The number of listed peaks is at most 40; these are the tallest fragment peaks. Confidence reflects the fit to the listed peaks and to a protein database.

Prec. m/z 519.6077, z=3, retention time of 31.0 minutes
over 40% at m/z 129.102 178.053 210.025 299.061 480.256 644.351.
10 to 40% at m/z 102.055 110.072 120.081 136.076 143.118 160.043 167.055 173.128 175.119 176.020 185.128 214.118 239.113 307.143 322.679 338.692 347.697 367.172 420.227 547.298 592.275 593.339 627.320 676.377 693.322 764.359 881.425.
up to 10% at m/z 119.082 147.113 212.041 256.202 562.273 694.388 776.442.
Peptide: HTQIITVATGDLC(cam)K
P(correct): 0.99
Modifications: carbamidomethylation on C13
Molecular formula: C66H113N19O22S
Mass error: -1.0 ppm
Bond coverage: 11 of 13
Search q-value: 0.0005
Protein match: VWFA domain-containing protein (BOX15_Mlig022224g1, A0A267GJ37)
Position in protein: 425-438
Organism: Macrostomum lignano
Precursor neutral mass: 1555.801 Da
Assigned peaks: imm(H) = 110.072; y1-H2O = 129.102; y1 = 147.113; b2 = 239.113; y2 = 307.143; b6-H2O^2 = 338.692; b6^2 = 347.697; b3 = 367.172; y3 = 420.227; b4 = 480.256; y5 = 592.275; b5 = 593.339; b6-H2O = 676.377; y6 = 693.322; b6 = 694.388; y7 = 764.359

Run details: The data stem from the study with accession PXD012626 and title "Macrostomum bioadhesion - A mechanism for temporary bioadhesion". This sample is of Macrostomum lignano origin. Sample conditions: strain: DV1; material: adhesive footprints. The proteins underwent trypsin digestion. Fragmentation: HCD; instrument: Q Exactive.